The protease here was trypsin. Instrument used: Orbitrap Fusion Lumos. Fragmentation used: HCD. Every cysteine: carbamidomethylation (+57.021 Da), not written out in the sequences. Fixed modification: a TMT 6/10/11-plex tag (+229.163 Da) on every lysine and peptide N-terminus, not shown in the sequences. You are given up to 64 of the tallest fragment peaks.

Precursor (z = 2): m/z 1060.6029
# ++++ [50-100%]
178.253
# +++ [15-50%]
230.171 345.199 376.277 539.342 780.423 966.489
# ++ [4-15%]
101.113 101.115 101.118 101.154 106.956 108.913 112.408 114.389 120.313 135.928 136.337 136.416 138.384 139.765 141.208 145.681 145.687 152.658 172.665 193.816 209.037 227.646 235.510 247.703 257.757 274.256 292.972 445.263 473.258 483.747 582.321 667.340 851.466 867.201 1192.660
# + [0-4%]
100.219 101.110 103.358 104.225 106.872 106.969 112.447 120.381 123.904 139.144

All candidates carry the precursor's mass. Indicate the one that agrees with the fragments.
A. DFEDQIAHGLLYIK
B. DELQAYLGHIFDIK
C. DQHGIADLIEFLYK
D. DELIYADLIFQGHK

It's C: DQHGIADLIEFLYK.

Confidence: 99%
Fragment matches: 230.171 is tag ion, 345.199 is b1, 966.489 is b7, 539.342 is y2, 376.277 is y1, 780.423 is b5, 667.340 is b4, 473.258 is b2, 582.321 is a3, 1192.660 is b9, 851.466 is b6, 483.747 is b7²⁺, 445.263 is a2